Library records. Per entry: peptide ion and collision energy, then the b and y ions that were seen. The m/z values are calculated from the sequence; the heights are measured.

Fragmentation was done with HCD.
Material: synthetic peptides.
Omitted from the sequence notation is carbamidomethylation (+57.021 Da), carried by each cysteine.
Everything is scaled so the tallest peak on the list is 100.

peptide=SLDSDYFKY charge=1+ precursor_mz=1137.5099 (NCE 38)
-----
201.123|100.00 "b2"
310.176|54.98 "y2"
316.150|75.98 "b3"
403.182|12.00 "b4"
457.245|12.00 "y3"
518.209|29.00 "b5"
681.273|4.00 "b6"
-----

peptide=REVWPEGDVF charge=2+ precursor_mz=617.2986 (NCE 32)
-----
166.086|21.00 "y1"
265.155|4.00 "y2"
286.151|2.00 "b2"
334.679|2.00 "b5++"
385.219|6.00 "b3"
571.299|41.99 "b4"
663.298|5.00 "y6"
797.394|10.00 "b6"
854.416|4.00 "b7"
969.442|100.00 "b8"
1068.511|9.00 "b9"
-----

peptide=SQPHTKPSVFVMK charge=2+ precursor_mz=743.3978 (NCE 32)
-----
147.113|22.00 "y1"
216.098|34.01 "b2"
278.153|42.99 "y2"
377.222|10.00 "y3"
450.210|6.00 "b4"
524.290|12.00 "y4"
551.257|9.00 "b5"
587.326|16.00 "y10++"
604.825|6.00 "b11++"
623.359|2.00 "y5"
635.852|100.00 "y11++"
670.345|2.00 "b12++"
679.352|6.00 "b6"
710.391|3.00 "y6"
807.443|38.99 "y7"
935.538|21.00 "y8"
962.505|3.00 "b9"
1036.586|37.01 "y9"
1109.574|5.00 "b10"
1173.645|10.00 "y10"
1208.642|9.00 "b11"
1270.698|18.99 "y11"
1339.683|2.00 "b12"
-----

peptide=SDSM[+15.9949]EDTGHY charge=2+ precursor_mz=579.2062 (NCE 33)
-----
182.081|22.00 "y1"
203.066|68.02 "b2"
290.098|23.00 "b3"
319.140|42.99 "y2"
376.162|29.00 "y3"
477.209|47.00 "y4"
478.177|18.01 "y8++"
592.236|58.98 "y5"
721.279|100.00 "y6"
868.314|29.00 "y7"
955.346|30.00 "y8"
-----